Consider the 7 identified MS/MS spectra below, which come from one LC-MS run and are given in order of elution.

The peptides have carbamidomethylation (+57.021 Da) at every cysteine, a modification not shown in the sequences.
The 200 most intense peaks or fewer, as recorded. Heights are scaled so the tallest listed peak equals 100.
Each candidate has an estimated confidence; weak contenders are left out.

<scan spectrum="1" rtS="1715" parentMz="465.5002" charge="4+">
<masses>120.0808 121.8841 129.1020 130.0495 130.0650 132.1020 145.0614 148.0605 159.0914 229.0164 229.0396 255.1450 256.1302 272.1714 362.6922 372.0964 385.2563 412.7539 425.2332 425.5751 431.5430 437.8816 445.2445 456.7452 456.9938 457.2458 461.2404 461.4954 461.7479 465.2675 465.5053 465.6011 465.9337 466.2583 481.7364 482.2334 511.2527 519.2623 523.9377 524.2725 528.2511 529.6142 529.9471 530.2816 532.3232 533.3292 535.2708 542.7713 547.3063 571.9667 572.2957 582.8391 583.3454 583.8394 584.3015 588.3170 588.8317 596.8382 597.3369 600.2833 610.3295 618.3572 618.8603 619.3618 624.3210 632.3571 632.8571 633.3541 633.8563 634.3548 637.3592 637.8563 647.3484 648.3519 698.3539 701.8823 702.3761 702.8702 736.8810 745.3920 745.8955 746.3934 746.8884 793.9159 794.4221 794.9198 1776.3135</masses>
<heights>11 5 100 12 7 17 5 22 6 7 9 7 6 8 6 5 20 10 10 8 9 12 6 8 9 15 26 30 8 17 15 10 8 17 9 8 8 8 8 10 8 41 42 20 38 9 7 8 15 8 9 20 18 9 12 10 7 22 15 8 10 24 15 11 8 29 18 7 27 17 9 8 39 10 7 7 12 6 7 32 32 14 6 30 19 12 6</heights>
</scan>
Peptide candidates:
* KGSPSEVRENKDFIRP [99%]
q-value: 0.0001
Organism: Homo sapiens
Labelled peaks: 272.1714 = y2 +RP, 385.2563 = y3 +I, 532.3232 = y4 +F, 647.3484 = y5 +D, 445.2445 = y7^2 +NK, 637.3592 = y10^2 +VRE, 425.2332 = y10^3, 701.8823 = y11^2 +E, 745.3920 = y12^2 +S, 793.9159 = y13^2 +P, 529.6142 = y13^3, 457.2458 = b5, 542.7713 = b10^2, 736.8810 = y12-17^2, 255.1450 = b3-18, 256.1302 = b3-17, 461.2404 = prec-17^4, 120.0808 = immonium F, 461.4954 = prec-17^4 13C, 461.7479 = prec-17^4 13C2, 529.9471 = y13^3 13C, 530.2816 = y13^3 13C2, 533.3292 = y4 13C, 637.8563 = y10^2 13C, 648.3519 = y5 13C, 745.8955 = y12^2 13C, 746.3934 = y12^2 13C2, 746.8884 = y12^2 13C3, 794.4221 = y13^2 13C, 794.9198 = y13^2 13C2

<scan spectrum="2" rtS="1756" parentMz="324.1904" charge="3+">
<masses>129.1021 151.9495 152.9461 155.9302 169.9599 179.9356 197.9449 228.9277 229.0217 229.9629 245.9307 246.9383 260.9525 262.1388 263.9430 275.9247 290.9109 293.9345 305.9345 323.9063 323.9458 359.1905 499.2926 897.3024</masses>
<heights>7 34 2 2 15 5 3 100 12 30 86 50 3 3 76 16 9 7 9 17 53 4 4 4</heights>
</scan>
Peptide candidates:
* KDLAAIPKD [90%]
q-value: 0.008
Organism: Homo sapiens
Labelled peaks: 262.1388 = y2 +KD, 359.1905 = y3 +P, 499.2926 = b5

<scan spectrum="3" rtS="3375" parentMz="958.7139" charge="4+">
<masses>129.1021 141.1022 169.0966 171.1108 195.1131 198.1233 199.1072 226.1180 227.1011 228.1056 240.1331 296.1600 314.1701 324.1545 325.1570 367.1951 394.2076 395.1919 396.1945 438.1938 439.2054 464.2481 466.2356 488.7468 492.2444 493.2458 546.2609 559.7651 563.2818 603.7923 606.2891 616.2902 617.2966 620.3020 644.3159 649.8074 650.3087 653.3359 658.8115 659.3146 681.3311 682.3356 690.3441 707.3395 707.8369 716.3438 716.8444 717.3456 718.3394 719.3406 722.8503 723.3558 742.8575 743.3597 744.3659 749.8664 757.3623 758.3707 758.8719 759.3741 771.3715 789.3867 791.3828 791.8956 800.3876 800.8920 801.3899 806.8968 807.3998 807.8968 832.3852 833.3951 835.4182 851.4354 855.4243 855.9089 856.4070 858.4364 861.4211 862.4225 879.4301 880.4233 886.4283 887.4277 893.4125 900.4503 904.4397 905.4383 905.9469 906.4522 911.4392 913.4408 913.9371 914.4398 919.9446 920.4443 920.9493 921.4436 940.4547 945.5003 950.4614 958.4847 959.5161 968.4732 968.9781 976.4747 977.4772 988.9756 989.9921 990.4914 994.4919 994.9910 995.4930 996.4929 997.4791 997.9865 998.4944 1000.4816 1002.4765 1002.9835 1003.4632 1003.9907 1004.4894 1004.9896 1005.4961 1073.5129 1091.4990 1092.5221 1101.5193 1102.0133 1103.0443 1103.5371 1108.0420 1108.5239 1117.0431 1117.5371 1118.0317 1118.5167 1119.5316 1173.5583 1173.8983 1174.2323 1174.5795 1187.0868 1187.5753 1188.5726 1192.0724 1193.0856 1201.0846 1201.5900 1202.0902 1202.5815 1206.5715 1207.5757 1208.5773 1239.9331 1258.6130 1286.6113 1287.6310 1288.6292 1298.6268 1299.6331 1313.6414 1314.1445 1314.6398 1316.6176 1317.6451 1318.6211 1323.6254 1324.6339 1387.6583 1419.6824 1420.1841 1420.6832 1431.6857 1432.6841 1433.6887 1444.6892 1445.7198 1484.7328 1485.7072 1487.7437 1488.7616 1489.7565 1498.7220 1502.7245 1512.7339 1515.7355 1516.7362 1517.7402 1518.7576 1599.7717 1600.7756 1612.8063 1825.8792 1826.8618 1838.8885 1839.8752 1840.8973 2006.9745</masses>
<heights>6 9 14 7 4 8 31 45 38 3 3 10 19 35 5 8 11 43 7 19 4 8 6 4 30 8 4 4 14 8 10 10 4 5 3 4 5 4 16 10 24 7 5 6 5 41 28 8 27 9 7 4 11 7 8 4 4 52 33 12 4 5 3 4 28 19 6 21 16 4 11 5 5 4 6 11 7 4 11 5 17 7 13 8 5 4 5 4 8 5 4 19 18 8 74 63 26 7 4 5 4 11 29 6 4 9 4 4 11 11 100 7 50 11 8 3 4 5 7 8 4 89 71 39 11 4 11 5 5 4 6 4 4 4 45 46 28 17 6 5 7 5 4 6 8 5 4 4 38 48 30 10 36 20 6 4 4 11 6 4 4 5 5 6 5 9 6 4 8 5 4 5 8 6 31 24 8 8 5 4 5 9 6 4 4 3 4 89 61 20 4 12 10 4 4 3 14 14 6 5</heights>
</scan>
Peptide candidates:
* KEATADQGSRLESAAPPEPAPEPAPQPDPRPDSQPTP [90%]
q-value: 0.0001
Organism: Homo sapiens
Labelled peaks: 314.1701 = y3 +PTP, 994.4919 = y9, 1206.5715 = y11 +PD, 603.7923 = y11^2, 1431.6857 = y13 +PQ, 716.3438 = y13^2, 1502.7245 = y14 +A, 1599.7717 = y15 +P, 800.3876 = y15^2, 1825.8792 = y17 +PE, 913.4408 = y17^2, 997.4791 = y19^2 +PA, 616.2902 = b6, 1286.6113 = b12, 1444.6892 = b14 +SA, 722.8503 = b14^2, 1515.7355 = b15 +A, 758.3707 = b15^2, 1612.8063 = b16 +P, 806.8968 = b16^2, 855.4243 = b17^2 +P, 1838.8885 = b18 +E, 919.9446 = b18^2, 968.4732 = b19^2 +P, 2006.9745 = b20 +A, 1003.9907 = b20^2, 1117.0431 = b22^2 +PE, 1201.0846 = b24^2 +PA, 1313.6414 = b26^2 +PQ, 1419.6824 = b28^2 +PD, 1173.5583 = b34^3, 199.1072 = y2-18, 296.1600 = y3-18, 879.4301 = y8-18, 976.4747 = y9-18, 488.7468 = y9-18^2, 1091.4990 = y10-18, 546.2609 = y10-18^2, 1316.6176 = y12-18, 658.8115 = y12-18^2, 707.3395 = y13-18^2, 1485.7072 = y14-17, 742.8575 = y14-18^2, 791.3828 = y15-18^2, 855.9089 = y16-18^2, 904.4397 = y17-18^2, 940.4547 = y18-17^2, 988.9756 = y19-17^2, 1101.5193 = y21-18^2, 240.1331 = b2-18, 1498.7220 = b15-17, 749.8664 = b15-17^2, 911.4392 = b18-17^2, 1108.0420 = b22-18^2, 1108.5239 = b22-17^2, 1192.0724 = b24-18^2, 1487.7437 = a15, 141.1022 = int. AP-28, 169.0966 = int. AP, 195.1131 = int. PP, 198.1233 = int. PQ-28, 226.1180 = int. PQ, 227.1011 = int. PE, 324.1545 = int. PPE, 394.2076 = int. PAPQ, 395.1919 = int. APPE, 438.1938 = int. PQPD, 492.2444 = int. PPEPA, 563.2818 = int. PAPEPA, 606.2891 = int. PAPQPD, 620.3020 = int. PEPAPQ, 681.3311 = int. PRPDSQ, 228.1056 = int. PE 13C, 325.1570 = int. PPE 13C, 396.1945 = int. APPE 13C, 493.2458 = int. PPEPA 13C, 617.2966 = b6 13C, 659.3146 = y12-18^2 13C, 682.3356 = int. PRPDSQ 13C, 707.8369 = y13-18^2 13C, 716.8444 = y13^2 13C, 717.3456 = y13^2 13C2, 723.3558 = b14^2 13C, 743.3597 = y14-18^2 13C, 758.8719 = b15^2 13C, 759.3741 = b15^2 13C2, 800.8920 = y15^2 13C, 801.3899 = y15^2 13C2, 807.3998 = b16^2 13C, 807.8968 = b16^2 13C2, 856.4070 = y16-18^2 13C, 913.9371 = y17^2 13C, 914.4398 = y17^2 13C2, 920.4443 = b18^2 13C, 920.9493 = b18^2 13C2, 921.4436 = b18^2 13C3, 968.9781 = b19^2 13C, 977.4772 = y9-18 13C, 995.4930 = y9 13C, 996.4929 = y9 13C2, 997.9865 = y19^2 13C, 998.4944 = y19^2 13C2, 1004.4894 = b20^2 13C, 1004.9896 = b20^2 13C2, 1005.4961 = b20^2 13C3, 1102.0133 = y21-18^2 13C, 1117.5371 = b22^2 13C, 1118.0317 = b22^2 13C2, 1173.8983 = b34^3 13C, 1174.2323 = b34^3 13C2, 1201.5900 = b24^2 13C, 1202.0902 = b24^2 13C2, 1202.5815 = b24^2 13C3, 1207.5757 = y11 13C, 1208.5773 = y11 13C2, 1314.1445 = b26^2 13C, 1314.6398 = b26^2 13C2, 1420.1841 = b28^2 13C, 1420.6832 = b28^2 13C2, 1432.6841 = y13 13C, 1433.6887 = y13 13C2, 1516.7362 = b15 13C, 1517.7402 = b15 13C2, 1600.7756 = y15 13C

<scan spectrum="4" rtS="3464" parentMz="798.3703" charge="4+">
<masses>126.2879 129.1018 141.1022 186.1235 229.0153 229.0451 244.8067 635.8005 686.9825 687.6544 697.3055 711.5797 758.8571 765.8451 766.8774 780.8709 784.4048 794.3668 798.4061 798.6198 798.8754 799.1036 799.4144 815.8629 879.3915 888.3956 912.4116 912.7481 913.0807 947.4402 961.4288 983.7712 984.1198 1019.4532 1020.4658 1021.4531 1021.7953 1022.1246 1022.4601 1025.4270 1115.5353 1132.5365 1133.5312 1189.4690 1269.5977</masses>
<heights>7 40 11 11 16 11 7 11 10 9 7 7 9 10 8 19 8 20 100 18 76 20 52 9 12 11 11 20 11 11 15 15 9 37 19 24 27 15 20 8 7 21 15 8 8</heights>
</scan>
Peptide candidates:
* KNNVVGRLCNECADGSFHLSTRNPDGCL [90%]
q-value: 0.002
Organism: Homo sapiens
Labelled peaks: 1019.4532 = y9, 1132.5365 = y10 +L, 1269.5977 = y11 +H, 780.8709 = y14^2 +GSF, 879.3915 = y23^3, 912.4116 = y24^3 +V, 1021.4531 = y27^3 +NNV, 815.8629 = b14^2, 961.4288 = b17^2 +GSF, 686.9825 = b18^3 +H, 1115.5353 = y10-17, 912.7481 = y24^3 13C, 913.0807 = y24^3 13C2, 1020.4658 = y9 13C, 1021.7953 = y27^3 13C, 1022.1246 = y27^3 13C2, 1022.4601 = y27^3 13C3, 1133.5312 = y10 13C

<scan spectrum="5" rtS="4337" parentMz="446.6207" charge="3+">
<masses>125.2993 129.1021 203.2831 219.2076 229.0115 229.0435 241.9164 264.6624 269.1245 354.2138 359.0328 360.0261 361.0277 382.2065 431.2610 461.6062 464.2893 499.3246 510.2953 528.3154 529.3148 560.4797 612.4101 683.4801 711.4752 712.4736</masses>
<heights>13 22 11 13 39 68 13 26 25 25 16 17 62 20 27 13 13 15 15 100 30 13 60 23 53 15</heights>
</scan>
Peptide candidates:
* KLGLSLVVPGGGIK [90%]
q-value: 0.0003
Organism: Homo sapiens
Labelled peaks: 431.2610 = y5, 528.3154 = y6 +P, 264.6624 = y6^2, 499.3246 = b5, 612.4101 = b6 +L, 711.4752 = b7 +V, 129.1021 = y1-18, 683.4801 = a7, 269.1245 = int. PGGG, 382.2065 = int. PGGGI, 529.3148 = y6 13C, 712.4736 = b7 13C

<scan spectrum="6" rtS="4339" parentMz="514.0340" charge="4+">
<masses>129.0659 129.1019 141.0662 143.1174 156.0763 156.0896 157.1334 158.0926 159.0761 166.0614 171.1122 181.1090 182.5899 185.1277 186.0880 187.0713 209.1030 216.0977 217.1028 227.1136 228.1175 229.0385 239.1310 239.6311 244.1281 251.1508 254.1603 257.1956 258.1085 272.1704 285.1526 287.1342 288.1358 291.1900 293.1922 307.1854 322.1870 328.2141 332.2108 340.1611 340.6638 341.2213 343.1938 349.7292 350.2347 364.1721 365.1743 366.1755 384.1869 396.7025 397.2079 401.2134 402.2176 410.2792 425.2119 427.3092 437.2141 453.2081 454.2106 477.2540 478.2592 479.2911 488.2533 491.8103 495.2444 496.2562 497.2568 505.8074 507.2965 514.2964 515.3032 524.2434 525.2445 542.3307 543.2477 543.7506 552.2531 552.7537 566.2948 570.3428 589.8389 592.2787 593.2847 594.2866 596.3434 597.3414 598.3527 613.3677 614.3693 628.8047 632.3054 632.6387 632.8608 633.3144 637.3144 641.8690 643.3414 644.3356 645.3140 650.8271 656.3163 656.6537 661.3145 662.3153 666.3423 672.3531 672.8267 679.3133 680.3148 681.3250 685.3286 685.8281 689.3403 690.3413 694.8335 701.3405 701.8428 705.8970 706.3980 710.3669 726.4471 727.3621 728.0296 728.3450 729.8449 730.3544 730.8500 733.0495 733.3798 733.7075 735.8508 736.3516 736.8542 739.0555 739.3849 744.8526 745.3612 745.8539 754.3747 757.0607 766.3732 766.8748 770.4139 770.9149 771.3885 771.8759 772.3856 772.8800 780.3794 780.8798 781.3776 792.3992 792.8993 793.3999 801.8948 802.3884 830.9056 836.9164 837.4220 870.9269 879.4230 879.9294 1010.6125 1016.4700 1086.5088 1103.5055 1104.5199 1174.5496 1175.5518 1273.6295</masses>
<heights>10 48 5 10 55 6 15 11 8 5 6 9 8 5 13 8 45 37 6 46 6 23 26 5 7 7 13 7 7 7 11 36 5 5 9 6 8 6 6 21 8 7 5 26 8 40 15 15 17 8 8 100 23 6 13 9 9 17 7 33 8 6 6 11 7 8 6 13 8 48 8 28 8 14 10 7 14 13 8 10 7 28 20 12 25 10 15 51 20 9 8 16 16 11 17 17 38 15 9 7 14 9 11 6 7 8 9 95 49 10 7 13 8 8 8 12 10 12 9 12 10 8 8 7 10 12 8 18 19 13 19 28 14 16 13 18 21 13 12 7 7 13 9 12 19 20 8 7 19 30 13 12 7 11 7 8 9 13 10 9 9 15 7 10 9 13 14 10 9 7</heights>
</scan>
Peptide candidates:
* KDVLVRWLQGSQELPRE [90%]
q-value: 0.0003
Labelled peaks: 401.2134 = y3 +PRE, 643.3414 = y5 +EL, 771.3885 = y6 +Q, 244.1281 = b2 +KD, 343.1938 = b3 +V, 1010.6125 = b8, 505.8074 = b8^2, 598.3527 = b10^2 +QG, 641.8690 = b11^2 +S, 705.8970 = b12^2 +Q, 770.4139 = b13^2 +E, 287.1342 = y2-17, 384.1869 = y3-17, 754.3747 = y6-17, 589.8389 = b10-17^2, 632.8608 = b11-18^2, 288.1358 = y2-17 13C, 402.2176 = y3 13C, 706.3980 = b12^2 13C, 770.9149 = b13^2 13C, 772.3856 = y6 13C

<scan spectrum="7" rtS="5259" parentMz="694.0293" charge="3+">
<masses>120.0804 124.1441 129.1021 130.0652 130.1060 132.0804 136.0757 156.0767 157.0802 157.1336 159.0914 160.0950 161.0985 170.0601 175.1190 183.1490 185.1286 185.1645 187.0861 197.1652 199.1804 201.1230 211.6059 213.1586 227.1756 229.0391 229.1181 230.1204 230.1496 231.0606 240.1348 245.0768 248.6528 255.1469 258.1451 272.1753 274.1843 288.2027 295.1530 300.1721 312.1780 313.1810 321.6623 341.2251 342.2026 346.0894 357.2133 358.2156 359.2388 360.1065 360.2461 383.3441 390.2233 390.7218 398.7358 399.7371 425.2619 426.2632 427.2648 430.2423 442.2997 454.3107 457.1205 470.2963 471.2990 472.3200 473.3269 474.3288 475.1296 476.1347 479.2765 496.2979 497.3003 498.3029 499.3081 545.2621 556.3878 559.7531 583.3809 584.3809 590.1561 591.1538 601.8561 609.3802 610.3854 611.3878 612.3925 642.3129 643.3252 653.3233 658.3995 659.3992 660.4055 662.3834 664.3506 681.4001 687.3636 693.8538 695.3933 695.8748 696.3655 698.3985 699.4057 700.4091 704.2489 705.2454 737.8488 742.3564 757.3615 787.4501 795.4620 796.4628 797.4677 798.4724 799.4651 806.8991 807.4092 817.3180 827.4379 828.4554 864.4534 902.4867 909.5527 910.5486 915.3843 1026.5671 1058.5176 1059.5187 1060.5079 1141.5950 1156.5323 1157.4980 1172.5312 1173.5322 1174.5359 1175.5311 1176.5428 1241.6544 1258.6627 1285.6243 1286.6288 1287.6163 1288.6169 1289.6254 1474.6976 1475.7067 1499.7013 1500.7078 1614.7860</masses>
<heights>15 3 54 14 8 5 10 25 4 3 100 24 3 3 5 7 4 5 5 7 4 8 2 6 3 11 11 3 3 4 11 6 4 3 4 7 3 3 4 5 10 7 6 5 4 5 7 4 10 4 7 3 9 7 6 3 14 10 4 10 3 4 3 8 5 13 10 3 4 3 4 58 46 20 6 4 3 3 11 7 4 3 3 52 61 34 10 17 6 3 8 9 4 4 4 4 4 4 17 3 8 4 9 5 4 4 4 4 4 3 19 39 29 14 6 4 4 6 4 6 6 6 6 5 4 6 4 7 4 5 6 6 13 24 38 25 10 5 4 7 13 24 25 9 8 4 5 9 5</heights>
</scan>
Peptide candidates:
* KEVLLDEDDDLWIALRH [99%]
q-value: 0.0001
Organism: Homo sapiens
Labelled peaks: 156.0767 = y1 +H, 312.1780 = y2 +R, 425.2619 = y3 +L, 496.2979 = y4 +A, 248.6528 = y4^2, 609.3802 = y5 +I, 795.4620 = y6 +W, 258.1451 = b2 +KE, 357.2133 = b3 +V, 470.2963 = b4 +L, 583.3809 = b5 +L, 1172.5312 = b10, 1285.6243 = b11 +L, 295.1530 = y2-17, 479.2765 = y4-17, 240.1348 = b2-18, 230.1496 = a2, 442.2997 = a4, 342.2026 = int. EVL, 346.0894 = int. DDD, 360.1065 = int. DED, 454.3107 = int. IALR, 475.1296 = int. DEDD, 159.0914 = immonium W, 157.0802 = y1 13C, 160.0950 = immonium W 13C, 161.0985 = immonium W 13C2, 471.2990 = b4 13C, 584.3809 = b5 13C

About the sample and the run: Biological source: Homo sapiens. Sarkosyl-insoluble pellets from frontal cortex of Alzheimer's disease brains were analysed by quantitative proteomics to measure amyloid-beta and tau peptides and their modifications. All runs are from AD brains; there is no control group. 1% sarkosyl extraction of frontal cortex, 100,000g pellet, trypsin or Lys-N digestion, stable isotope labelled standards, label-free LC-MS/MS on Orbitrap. Experimental condition: material: frontal cortex; clinical group: Alzheimer's disease. Cleaved with Lys-N. Data were collected with HCD fragmentation on Orbitrap Eclipse.